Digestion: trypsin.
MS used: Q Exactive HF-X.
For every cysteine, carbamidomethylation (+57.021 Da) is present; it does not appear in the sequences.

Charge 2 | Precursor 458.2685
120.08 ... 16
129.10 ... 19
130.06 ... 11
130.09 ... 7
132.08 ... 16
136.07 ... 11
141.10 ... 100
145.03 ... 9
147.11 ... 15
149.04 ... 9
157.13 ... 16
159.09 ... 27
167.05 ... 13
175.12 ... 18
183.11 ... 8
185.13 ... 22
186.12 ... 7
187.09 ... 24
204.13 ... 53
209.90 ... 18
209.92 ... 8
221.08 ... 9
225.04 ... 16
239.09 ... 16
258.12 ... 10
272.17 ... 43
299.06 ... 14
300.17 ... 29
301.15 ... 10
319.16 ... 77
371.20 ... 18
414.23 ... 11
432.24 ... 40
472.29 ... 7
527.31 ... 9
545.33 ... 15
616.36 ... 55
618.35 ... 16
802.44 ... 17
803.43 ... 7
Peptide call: LWALLN[+0.9840]GK
How sure: 0.99
Runners-up: none in contention
Mods: deamidation on N6
Formula: C44H70N10O11
Precursor error: -0.1 ppm
Bond coverage: 7 of 7
Observed mass: 914.522 Da
Assigned peaks: 147.11 y1; 204.13 y2; 319.16 y3; 432.24 y4; 545.33 y5; 616.36 y6; 802.44 y7; 300.17 b2; 371.20 b3; 129.10 y1-H2O; 130.09 y1-NH3; 186.12 y2-H2O; 301.15 y3-H2O; 414.23 y4-H2O; 272.17 a2; 157.13 AL-CO internal; 185.13 AL internal; 258.12 WA internal; 159.09 imm. W